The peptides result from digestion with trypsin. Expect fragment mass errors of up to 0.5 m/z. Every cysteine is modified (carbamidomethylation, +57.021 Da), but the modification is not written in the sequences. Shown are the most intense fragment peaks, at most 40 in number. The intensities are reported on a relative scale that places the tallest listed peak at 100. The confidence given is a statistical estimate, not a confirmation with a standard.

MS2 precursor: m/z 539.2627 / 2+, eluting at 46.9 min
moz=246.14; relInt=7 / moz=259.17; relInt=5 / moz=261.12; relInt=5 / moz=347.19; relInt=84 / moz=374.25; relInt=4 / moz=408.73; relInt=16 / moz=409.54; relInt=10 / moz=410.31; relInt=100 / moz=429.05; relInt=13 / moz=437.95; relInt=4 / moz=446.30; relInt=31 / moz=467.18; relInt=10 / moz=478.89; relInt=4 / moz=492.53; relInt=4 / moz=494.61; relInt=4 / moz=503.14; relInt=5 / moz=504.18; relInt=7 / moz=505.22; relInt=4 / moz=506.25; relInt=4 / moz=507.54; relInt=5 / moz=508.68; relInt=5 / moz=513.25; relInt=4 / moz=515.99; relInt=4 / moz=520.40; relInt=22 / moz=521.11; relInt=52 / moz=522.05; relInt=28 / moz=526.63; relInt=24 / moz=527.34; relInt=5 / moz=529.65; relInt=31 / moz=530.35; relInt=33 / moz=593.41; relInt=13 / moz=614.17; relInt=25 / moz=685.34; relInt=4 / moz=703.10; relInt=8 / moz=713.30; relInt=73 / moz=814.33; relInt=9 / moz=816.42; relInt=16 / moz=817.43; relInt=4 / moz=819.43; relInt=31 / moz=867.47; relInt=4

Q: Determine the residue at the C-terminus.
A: Arginine, i.e. R.

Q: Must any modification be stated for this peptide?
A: No, none to report.

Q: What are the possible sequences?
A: EEPEFVTAR
Probability: 0.99
Runners-up: -

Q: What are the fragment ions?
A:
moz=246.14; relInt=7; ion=y2 / moz=259.17; relInt=5; ion=b2 / moz=261.12; relInt=5; ion=? / moz=347.19; relInt=84; ion=y3 / moz=374.25; relInt=4; ion=? / moz=408.73; relInt=16; ion=? / moz=409.54; relInt=10; ion=? / moz=410.31; relInt=100; ion=y7++ / moz=429.05; relInt=13; ion=? / moz=437.95; relInt=4; ion=? / moz=446.30; relInt=31; ion=y4 / moz=467.18; relInt=10; ion=b4-H2O / moz=478.89; relInt=4; ion=? / moz=492.53; relInt=4; ion=? / moz=494.61; relInt=4; ion=? / moz=503.14; relInt=5; ion=? / moz=504.18; relInt=7; ion=? / moz=505.22; relInt=4; ion=? / moz=506.25; relInt=4; ion=? / moz=507.54; relInt=5; ion=? / moz=508.68; relInt=5; ion=? / moz=513.25; relInt=4; ion=? / moz=515.99; relInt=4; ion=? / moz=520.40; relInt=22; ion=? / moz=521.11; relInt=52; ion=? / moz=522.05; relInt=28; ion=? / moz=526.63; relInt=24; ion=? / moz=527.34; relInt=5; ion=? / moz=529.65; relInt=31; ion=? / moz=530.35; relInt=33; ion=precursor-H2O++ / moz=593.41; relInt=13; ion=y5 / moz=614.17; relInt=25; ion=b5-H2O / moz=685.34; relInt=4; ion=? / moz=703.10; relInt=8; ion=? / moz=713.30; relInt=73; ion=b6-H2O / moz=814.33; relInt=9; ion=b7-H2O / moz=816.42; relInt=16; ion=? / moz=817.43; relInt=4; ion=? / moz=819.43; relInt=31; ion=y7 / moz=867.47; relInt=4; ion=?

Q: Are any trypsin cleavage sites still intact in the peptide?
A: None present.